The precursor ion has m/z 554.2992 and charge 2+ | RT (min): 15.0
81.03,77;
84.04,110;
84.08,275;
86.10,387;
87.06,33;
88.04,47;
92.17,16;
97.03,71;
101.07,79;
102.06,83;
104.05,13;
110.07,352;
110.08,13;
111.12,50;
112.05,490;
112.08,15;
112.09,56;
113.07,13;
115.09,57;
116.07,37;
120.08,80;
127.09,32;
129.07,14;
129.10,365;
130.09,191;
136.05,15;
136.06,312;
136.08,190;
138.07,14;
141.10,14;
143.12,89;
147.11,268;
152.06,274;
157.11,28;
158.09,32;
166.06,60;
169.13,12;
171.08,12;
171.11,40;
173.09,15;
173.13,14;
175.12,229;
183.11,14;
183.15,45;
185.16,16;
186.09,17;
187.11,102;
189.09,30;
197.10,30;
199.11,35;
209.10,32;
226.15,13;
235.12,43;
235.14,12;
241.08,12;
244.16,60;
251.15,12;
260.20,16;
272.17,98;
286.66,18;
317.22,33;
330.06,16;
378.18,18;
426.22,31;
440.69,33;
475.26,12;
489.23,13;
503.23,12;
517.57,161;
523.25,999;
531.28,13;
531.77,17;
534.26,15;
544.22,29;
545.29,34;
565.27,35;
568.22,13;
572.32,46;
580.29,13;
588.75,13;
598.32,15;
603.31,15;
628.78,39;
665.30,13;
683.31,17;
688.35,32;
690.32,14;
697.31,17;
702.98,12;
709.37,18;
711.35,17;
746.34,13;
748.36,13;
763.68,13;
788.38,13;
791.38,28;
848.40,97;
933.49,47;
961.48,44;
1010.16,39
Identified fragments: 147.11 y1; 260.20 y2; 317.22 y3; 603.31 b7; 690.32 b8; 791.38 b9; 848.40 b10; 961.48 b11; 129.10 y1-H2O; 130.09 y1-NH3; 197.10 b2-NH3; 933.49 a11; 545.29 p-H2O++; 84.08 imm(K-NH3); 86.10 imm(L/I); 112.09 imm(R-NH3); 120.08 imm(F)
Ranked matches:
* GRGGAGFSTGLK (highly likely, 90%)
Calculated monoisotopic mass: 1106.5833 Da; Protein match: NADH-quinone oxidoreductase subunit F (nuoF, A0A0H3C9B9); Location: 57-68; Organism: Caulobacter vibrioides; Neutral mass: 1106.584 Da; Order taken from the database: G1-F7

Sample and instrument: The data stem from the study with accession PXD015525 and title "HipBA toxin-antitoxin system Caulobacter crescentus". Material from Caulobacter vibrioides NA1000 was analysed. The study examines three hipBA toxin-antitoxin modules in Caulobacter crescentus and their role in antibiotic persistence and phosphorylation of aminoacyl-tRNA synthetases. These runs are an initial phosphoproteome of unstressed wild-type NA1000 in exponential growth, analysed as strong cation exchange fractions enriched for phosphopeptides. Recorded for this sample: strain: NA1000; material: cells; genotype: wild type; time: exponential phase; medium: PYE; extract: SCX fraction, IMAC phosphopeptide enrichment. The protein sample was treated with trypsin for digestion. How were the spectra acquired? On Q Exactive, using HCD.